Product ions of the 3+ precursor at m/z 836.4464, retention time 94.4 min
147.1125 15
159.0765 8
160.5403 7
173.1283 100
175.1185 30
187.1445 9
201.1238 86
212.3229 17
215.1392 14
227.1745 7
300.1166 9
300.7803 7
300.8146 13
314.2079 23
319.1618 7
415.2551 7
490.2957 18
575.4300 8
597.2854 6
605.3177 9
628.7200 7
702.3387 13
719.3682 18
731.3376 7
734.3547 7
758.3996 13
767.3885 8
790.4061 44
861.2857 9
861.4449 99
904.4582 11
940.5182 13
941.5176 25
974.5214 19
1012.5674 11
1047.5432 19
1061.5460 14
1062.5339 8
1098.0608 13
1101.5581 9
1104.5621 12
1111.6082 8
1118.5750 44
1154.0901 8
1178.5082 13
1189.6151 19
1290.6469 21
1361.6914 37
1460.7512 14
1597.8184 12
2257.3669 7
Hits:
- SLLTSGLTHHVATAGSIAANDTTIR | 99%
Share of listed intensity explained: 74%
Cleavages seen: 17 of 24
Order not shown by the fragments: S1-L2, S5-H9, T22-I24
Marked peaks:
- a_2, 173.1283
- y_1, 175.1185
- int LT-CO, 187.1445
- b_2, 201.1238
- int LT, 215.1392
- int LL, 227.1745
- b_3, 314.2079
- b_4, 415.2551
- y_4, 490.2957
- y_5, 605.3177
- y_6-NH3, 702.3387
- y_6, 719.3682
- b_16-H2O++, 758.3996
- b_16++, 767.3885
- y_7, 790.4061
- y_8, 861.4449
- y_9, 974.5214
- b_10, 1047.5432
- y_10, 1061.5460
- y_11-NH3, 1101.5581
- y_11, 1118.5750
- y_23++, 1154.0901
- y_12, 1189.6151
- y_13, 1290.6469
- y_14, 1361.6914
- y_15, 1460.7512
- y_16, 1597.8184

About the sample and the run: Species of origin: Rattus norvegicus. Liver homogenized in sodium deoxycholate buffer, reduced/alkylated (TCEP, chloroacetamide), trypsin digested, SDB-RPS StageTip cleanup; nanoLC C18 120 min gradient, Q Exactive HF-X DDA top20 HCD positive mode; MaxQuant LFQ. Recorded for this sample: strain: Sprague-Dawley; material: liver; treatment: none (standard diet alone); dose: 0 mg/kg body weight; medium: standard diet; time: 12 weeks. For digestion, trypsin was used. The data were collected using HCD fragmentation.